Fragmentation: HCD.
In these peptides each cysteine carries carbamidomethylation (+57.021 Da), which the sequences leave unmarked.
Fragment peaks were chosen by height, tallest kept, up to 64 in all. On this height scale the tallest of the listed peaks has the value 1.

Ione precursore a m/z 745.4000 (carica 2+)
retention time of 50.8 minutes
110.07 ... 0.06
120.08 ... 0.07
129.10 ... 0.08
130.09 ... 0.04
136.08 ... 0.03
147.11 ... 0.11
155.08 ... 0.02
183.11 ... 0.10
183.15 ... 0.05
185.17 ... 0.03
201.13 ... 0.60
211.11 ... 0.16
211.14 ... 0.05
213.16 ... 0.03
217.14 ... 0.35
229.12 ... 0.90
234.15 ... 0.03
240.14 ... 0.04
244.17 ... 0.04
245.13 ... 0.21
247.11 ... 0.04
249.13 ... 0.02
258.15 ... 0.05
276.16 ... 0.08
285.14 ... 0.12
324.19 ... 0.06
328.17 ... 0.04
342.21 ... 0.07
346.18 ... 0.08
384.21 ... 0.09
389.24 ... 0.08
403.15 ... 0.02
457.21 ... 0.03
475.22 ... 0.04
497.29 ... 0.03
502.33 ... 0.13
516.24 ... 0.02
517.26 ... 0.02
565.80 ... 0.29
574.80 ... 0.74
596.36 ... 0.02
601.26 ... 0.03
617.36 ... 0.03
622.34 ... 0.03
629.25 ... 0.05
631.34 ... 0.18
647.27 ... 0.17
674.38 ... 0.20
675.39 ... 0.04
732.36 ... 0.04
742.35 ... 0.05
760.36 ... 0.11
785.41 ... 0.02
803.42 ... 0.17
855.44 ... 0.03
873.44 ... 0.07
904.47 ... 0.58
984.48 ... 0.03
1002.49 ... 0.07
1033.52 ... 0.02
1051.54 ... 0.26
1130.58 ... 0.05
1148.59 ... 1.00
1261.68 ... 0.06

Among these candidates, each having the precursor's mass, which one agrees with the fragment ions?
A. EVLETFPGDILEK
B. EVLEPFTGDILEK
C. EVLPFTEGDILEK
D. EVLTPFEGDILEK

It's C: EVLPFTEGDILEK. The b and y ions that match come to 13 for A, 13 for B, 16 for C and 14 for D.

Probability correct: 0.99
Annotation: y10 at 1148.59; b2 at 229.12; y10(2+) at 574.80; a2 at 201.13; y8 at 904.47; internal PF-CO at 217.14; y10-H2O(2+) at 565.80; y9 at 1051.54; internal PF at 245.13; y6 at 674.38; y11(2+) at 631.34; y7 at 803.42; internal PFTEGD at 647.27; b2-H2O at 211.11; y4 at 502.33; y1 at 147.11; internal PFT at 346.18; y3 at 389.24; y1-H2O at 129.10; y2 at 276.16; b3 at 342.21; b8 at 873.44; imm. F at 120.08; b3-H2O at 324.19; y11 at 1261.68; y2-H2O at 258.15; internal LP at 211.14; internal LP-CO at 183.15; y10-H2O at 1130.58; internal PFTE at 475.22; y1-NH3 at 130.09; internal PFT-H2O at 328.17; y5 at 617.36; internal VL-CO at 185.17; b8-H2O at 855.44; y11-H2O(2+) at 622.34; internal VL at 213.16; internal TEGD at 403.15; y7-H2O at 785.41; internal FT at 249.13; y9-H2O at 1033.52